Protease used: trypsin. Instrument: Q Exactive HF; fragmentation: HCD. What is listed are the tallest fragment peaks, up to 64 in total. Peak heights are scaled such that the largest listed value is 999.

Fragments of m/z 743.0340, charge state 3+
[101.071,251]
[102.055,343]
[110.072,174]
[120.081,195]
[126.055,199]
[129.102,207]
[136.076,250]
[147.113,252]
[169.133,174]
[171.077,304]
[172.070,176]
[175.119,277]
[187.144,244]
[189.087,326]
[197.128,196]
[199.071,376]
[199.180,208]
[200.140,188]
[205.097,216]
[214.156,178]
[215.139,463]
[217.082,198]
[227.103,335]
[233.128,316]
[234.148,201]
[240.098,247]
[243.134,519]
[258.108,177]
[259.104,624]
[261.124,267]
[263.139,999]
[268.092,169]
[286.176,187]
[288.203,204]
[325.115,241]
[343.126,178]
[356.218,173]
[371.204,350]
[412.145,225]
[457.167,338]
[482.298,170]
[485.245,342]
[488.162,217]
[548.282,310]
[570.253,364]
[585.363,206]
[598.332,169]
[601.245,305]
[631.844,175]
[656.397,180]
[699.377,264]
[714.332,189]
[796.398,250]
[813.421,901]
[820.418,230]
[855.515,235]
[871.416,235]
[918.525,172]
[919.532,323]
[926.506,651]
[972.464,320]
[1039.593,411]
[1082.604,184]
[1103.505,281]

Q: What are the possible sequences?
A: ESSGNILDDEQLINTLNHSK
Est. probability: 99%
Other candidates: -

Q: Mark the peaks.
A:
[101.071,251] imm Q
[102.055,343] a1
[110.072,174] imm H
[120.081,195] none
[126.055,199] none
[129.102,207] y1-H2O
[136.076,250] none
[147.113,252] y1
[169.133,174] none
[171.077,304] none
[172.070,176] none
[175.119,277] none
[187.144,244] none
[189.087,326] a2
[197.128,196] none
[199.071,376] b2-H2O
[199.180,208] none
[200.140,188] none
[205.097,216] none
[214.156,178] none
[215.139,463] none
[217.082,198] b2
[227.103,335] none
[233.128,316] none
[234.148,201] y2
[240.098,247] none
[243.134,519] none
[258.108,177] none
[259.104,624] internal-SGN
[261.124,267] none
[263.139,999] none
[268.092,169] none
[286.176,187] none
[288.203,204] none
[325.115,241] none
[343.126,178] b4-H2O
[356.218,173] none
[371.204,350] y3
[412.145,225] none
[457.167,338] b5-H2O
[482.298,170] none
[485.245,342] y4
[488.162,217] internal-DDEQ
[548.282,310] none
[570.253,364] b6-H2O
[585.363,206] none
[598.332,169] y5
[601.245,305] none
[631.844,175] none
[656.397,180] none
[699.377,264] y6
[714.332,189] none
[796.398,250] y7-NH3
[813.421,901] y7
[820.418,230] y14^2
[855.515,235] none
[871.416,235] none
[918.525,172] none
[919.532,323] none
[926.506,651] y8
[972.464,320] none
[1039.593,411] y9
[1082.604,184] none
[1103.505,281] none

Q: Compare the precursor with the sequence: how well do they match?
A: The error is +1.7 ppm, given a calculated m/z of 743.0327.

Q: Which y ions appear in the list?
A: y1, y2, y3, y4, y5, y6, y7, y8, y9 and y14.